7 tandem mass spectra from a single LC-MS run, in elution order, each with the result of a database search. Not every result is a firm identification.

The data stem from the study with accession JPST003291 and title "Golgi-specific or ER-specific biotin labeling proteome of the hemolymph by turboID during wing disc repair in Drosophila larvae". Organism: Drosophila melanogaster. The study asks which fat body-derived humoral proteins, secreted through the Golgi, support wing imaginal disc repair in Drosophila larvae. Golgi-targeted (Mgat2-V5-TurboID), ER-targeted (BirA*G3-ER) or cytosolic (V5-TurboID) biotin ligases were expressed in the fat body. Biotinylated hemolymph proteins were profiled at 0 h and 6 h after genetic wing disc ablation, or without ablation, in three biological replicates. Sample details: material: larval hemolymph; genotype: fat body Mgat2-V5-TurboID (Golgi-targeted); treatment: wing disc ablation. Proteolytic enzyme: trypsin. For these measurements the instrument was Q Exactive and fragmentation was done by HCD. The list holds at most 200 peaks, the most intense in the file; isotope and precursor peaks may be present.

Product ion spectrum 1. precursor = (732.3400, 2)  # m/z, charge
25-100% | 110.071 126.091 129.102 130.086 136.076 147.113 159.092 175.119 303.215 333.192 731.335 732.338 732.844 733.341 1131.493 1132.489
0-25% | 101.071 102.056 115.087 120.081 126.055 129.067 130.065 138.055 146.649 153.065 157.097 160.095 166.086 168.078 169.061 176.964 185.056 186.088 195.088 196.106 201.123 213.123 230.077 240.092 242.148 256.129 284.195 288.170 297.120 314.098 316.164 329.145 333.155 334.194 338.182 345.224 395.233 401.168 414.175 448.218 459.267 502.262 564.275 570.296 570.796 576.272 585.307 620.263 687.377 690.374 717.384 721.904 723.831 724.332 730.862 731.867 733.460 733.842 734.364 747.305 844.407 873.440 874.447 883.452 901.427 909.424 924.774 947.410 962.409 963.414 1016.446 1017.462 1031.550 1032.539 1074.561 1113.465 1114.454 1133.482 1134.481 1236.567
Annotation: none
Candidate peptides: no peptide assigned

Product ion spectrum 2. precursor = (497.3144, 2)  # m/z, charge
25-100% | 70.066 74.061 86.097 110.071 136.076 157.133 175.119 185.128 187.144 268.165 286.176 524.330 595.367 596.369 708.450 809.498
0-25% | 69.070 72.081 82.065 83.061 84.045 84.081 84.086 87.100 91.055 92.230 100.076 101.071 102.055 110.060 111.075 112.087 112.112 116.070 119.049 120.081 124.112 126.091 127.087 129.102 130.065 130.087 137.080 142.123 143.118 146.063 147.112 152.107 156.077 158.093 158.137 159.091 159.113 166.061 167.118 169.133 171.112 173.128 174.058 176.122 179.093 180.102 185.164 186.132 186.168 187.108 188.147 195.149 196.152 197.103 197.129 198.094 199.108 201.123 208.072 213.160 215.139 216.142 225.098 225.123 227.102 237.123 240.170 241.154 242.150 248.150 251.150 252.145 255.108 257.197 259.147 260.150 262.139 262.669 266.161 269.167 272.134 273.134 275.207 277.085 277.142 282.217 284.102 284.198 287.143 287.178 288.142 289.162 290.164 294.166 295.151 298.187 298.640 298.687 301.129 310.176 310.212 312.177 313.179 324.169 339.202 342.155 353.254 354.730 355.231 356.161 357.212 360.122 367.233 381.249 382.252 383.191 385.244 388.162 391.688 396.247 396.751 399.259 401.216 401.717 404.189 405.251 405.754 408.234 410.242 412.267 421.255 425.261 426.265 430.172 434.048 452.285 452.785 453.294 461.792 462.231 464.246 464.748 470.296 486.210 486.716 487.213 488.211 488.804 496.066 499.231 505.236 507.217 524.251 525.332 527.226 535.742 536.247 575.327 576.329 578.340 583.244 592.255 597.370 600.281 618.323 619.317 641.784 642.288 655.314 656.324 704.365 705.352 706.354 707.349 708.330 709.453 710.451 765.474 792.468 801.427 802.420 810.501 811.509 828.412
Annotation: 175.119 [y1 +R], 312.177 [y2 +H], 425.261 [y3 +L], 809.498 [y7], 405.251 [y7++], 185.128 [b2 +LA], 284.198 [b3 +V], 385.244 [b4 +T], 158.093 [y1-NH3], 294.166 [y2-H2O], 295.151 [y2-NH3], 408.234 [y3-NH3], 792.468 [y7-NH3], 396.247 [y7-H2O++], 167.118 [b2-H2O], 367.233 [b4-H2O], 157.133 [a2], 488.804 [parent-NH3++], 268.165 [int(TAL-H2O)], 286.176 [int(TAL)], 399.259 [int(TALL)], 72.081 [Imm-V], 74.061 [Imm-T], 86.097 [Imm-L/I], 110.071 [Imm-H], 112.087 [Imm-R-NH3], 87.100 [Imm-L/I iso1], 111.075 [Imm-H iso1], 158.137 [a2 iso1], 176.122 [y1 iso1], 186.132 [b2 iso1], 269.167 [int(TAL-H2O) iso1], 287.178 [int(TAL) iso1], 313.179 [y2 iso1], 396.751 [y7-H2O++ iso1], 405.754 [y7++ iso1], 426.265 [y3 iso1], 810.501 [y7 iso1], 811.509 [y7 iso2]
Candidate peptides:
1) LAVTALLHR - weak, 40%

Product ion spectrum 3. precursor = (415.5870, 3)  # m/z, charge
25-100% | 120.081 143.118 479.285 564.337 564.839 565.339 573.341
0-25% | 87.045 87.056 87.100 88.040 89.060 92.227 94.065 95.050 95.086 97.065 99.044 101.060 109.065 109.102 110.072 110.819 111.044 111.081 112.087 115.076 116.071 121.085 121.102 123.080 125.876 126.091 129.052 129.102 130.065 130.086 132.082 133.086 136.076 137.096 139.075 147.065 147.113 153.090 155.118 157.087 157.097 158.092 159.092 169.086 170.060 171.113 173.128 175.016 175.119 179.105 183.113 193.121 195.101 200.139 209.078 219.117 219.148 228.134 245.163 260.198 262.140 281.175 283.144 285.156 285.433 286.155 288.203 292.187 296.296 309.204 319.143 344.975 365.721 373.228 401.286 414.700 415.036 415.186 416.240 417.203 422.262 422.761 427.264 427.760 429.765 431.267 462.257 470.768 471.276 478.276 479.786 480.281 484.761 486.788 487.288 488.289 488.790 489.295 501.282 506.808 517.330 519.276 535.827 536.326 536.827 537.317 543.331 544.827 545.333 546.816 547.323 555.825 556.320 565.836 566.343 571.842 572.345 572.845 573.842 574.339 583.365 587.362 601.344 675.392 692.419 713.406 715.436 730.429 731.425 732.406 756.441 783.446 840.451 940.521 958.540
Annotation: none
Candidate peptides: no peptide assigned

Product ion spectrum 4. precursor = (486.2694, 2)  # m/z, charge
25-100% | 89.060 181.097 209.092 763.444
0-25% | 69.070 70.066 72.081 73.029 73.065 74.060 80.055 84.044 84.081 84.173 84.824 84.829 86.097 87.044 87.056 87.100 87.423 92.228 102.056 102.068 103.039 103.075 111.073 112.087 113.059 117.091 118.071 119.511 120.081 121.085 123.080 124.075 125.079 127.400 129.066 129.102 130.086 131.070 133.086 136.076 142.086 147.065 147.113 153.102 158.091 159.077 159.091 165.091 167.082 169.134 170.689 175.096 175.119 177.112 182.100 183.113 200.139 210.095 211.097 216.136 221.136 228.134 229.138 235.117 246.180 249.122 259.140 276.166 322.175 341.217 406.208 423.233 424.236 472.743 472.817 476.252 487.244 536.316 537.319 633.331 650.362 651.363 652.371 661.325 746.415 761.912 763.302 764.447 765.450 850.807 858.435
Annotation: none
Candidate peptides: not identified

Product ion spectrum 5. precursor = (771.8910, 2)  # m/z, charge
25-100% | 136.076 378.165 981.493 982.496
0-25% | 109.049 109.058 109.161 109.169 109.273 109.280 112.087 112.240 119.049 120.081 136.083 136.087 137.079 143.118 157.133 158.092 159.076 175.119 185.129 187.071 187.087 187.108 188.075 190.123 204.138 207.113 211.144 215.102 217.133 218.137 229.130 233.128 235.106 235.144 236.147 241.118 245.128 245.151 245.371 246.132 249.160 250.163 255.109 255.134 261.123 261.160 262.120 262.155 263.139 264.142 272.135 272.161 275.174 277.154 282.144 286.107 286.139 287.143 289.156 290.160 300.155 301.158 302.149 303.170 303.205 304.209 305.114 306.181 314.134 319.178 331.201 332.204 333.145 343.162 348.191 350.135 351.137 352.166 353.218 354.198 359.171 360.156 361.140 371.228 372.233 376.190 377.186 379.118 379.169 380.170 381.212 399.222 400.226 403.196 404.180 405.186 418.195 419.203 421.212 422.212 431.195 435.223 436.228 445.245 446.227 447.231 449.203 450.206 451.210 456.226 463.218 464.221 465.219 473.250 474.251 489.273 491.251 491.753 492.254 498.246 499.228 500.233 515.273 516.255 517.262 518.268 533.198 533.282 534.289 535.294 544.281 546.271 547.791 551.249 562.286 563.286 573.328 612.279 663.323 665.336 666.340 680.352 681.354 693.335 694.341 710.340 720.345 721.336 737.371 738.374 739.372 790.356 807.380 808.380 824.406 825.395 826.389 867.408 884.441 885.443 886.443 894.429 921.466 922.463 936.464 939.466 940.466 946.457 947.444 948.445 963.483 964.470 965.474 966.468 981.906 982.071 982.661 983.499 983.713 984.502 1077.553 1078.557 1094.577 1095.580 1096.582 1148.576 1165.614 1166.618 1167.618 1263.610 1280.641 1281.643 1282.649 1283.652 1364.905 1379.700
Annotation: none
Candidate peptides: none found

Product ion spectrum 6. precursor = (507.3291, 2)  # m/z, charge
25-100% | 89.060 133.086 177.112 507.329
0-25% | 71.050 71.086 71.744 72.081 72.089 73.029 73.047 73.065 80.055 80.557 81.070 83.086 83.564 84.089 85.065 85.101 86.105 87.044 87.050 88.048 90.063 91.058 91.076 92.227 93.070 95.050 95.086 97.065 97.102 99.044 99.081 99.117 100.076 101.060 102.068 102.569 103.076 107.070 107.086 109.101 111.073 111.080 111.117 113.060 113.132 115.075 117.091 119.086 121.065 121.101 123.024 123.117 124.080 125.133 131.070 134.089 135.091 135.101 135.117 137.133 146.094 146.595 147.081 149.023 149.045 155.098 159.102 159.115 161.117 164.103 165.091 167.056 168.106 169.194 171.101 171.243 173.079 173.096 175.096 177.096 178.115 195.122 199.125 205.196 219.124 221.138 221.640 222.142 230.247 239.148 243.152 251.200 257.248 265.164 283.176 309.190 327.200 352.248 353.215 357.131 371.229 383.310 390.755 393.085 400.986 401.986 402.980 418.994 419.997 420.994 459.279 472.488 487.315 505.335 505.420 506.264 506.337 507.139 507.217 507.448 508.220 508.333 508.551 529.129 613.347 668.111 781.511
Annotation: none
Candidate peptides: not identified

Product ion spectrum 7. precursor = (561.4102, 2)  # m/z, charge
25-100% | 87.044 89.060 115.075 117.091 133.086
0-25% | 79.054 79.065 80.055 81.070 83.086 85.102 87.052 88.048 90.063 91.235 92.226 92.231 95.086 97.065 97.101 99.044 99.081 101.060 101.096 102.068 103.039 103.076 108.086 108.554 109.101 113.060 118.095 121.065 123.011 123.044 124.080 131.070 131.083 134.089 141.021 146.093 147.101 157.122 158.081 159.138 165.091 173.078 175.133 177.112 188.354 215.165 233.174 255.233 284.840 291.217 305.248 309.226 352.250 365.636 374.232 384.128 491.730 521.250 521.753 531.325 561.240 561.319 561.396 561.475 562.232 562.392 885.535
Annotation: none
Candidate peptides: no confident match